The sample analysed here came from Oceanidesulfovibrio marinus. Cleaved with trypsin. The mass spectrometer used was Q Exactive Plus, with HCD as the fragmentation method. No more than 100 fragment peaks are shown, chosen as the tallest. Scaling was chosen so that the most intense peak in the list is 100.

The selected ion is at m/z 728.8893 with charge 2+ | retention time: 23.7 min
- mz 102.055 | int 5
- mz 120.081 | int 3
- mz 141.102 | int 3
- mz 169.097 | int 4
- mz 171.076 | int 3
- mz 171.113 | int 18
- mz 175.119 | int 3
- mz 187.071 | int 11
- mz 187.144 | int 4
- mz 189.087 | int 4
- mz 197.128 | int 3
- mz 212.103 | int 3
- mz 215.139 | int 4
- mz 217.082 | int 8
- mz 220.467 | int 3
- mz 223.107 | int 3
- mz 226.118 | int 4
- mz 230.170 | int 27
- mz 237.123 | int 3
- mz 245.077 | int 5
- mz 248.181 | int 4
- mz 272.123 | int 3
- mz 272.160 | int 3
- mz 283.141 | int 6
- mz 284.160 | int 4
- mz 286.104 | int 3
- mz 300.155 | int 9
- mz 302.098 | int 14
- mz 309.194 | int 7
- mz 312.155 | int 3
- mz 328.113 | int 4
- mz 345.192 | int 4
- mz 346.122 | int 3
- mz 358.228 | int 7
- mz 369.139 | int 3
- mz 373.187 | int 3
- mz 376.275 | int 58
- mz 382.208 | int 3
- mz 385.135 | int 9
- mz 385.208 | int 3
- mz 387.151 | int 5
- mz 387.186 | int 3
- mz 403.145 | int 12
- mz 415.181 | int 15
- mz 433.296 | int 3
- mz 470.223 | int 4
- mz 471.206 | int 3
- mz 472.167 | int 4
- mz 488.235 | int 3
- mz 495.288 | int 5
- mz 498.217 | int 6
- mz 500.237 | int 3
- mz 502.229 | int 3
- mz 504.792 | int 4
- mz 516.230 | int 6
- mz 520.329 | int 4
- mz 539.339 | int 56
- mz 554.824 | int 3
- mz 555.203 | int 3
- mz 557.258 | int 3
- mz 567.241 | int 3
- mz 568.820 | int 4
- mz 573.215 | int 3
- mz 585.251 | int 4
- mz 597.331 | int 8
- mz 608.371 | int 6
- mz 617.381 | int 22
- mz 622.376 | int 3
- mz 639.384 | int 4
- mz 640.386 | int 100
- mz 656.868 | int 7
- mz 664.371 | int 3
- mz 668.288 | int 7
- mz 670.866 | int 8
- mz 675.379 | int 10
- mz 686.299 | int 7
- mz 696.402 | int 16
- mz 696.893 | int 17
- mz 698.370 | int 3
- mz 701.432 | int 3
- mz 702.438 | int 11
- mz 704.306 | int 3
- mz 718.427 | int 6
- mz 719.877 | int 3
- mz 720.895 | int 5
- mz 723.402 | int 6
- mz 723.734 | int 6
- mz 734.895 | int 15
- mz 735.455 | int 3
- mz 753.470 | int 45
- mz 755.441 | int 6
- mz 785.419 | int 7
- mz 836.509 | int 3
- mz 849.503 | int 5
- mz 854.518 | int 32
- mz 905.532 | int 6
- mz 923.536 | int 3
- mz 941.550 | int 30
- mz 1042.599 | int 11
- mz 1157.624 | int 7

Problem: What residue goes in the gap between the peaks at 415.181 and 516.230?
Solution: The peaks are 101.049 apart, matching threonine (T) with residue mass 101.048.

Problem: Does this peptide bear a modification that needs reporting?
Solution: Yes, it is modified: a TMT 6/10/11-plex tag on K11.

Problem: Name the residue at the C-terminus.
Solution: It is lysine (K).

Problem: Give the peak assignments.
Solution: 376.28 y1 +K[TMT6plex], 539.34 y2 +Y, 640.39 y3 +T, 753.47 y4 +L, 854.52 y5 +T, 941.55 y6 +S, 1042.60 y7 +T, 1157.62 y8 +D, 171.11 b2 +IG, 300.16 b3 +E, 415.18 b4 +D, 516.23 b5 +T, 704.31 b7 +ST, 622.38 y3-H2O, 735.46 y4-H2O, 836.51 y5-H2O, 923.54 y6-H2O, 498.22 b5-H2O, 585.25 b6-H2O, 686.30 b7-H2O, 272.16 a3, 387.19 a4, 488.24 a5, 719.88 parent-H2O++, 171.08 int. TS-H2O, 187.07 int. GE, 187.14 int. TL-CO, 189.09 int. TS, 197.13 int. TL-H2O, 215.14 int. TL, 217.08 int. DT, 245.08 int. ED, 302.10 int. GED, 328.11 int. EDT-H2O, 346.12 int. EDT, 403.15 int. GEDT, 102.06 imm E, 230.17 intact tag

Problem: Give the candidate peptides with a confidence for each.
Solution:
1) IGEDTSTLTYK[TMT6plex] [99%]